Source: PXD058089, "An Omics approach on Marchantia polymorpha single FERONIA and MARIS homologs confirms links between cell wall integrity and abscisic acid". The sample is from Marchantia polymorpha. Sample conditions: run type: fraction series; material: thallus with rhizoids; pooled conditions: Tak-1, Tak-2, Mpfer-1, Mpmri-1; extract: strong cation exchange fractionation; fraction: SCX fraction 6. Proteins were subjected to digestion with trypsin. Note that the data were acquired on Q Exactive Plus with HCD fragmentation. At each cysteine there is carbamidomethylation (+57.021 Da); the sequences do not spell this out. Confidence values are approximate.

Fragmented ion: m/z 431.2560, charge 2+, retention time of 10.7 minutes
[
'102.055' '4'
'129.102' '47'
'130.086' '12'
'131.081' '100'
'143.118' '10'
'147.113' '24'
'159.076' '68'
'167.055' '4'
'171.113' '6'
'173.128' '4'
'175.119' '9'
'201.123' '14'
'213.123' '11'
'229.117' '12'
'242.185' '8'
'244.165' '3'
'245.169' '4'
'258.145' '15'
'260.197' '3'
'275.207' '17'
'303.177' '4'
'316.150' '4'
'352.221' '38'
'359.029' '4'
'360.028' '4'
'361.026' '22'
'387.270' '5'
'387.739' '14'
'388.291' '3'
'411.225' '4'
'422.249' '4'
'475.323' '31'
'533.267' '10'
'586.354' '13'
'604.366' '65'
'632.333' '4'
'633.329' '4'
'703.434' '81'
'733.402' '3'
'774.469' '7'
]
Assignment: SAVESLKK (0.99)
Modified residues: none
Elemental formula: C37H68N10O13
Explained intensity: 86%
Bond coverage: 7 of 7
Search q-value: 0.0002
From protein: Cyanate hydratase (CYN, A0A176VHU2)
Protein's organism: Marchantia polymorpha
Residues whose order the peaks leave open: none
Peak annotations:
* 147.113 = y1
* 275.207 = y2
* 388.291 = y3
* 475.323 = y4
* 604.366 = y5
* 703.434 = y6
* 352.221 = y6++
* 774.469 = y7
* 387.739 = y7++
* 159.076 = b2
* 258.145 = b3
* 129.102 = y1-H2O
* 130.086 = y1-NH3
* 586.354 = y5-H2O
* 131.081 = a2
* 422.249 = parent-H2O++
* 143.118 = int AV-CO
* 171.113 = int AV
* 173.128 = int SL-CO
* 201.123 = int SL
* 229.117 = int VE
* 242.185 = int LK
* 316.150 = int VES
* 102.055 = imm(E)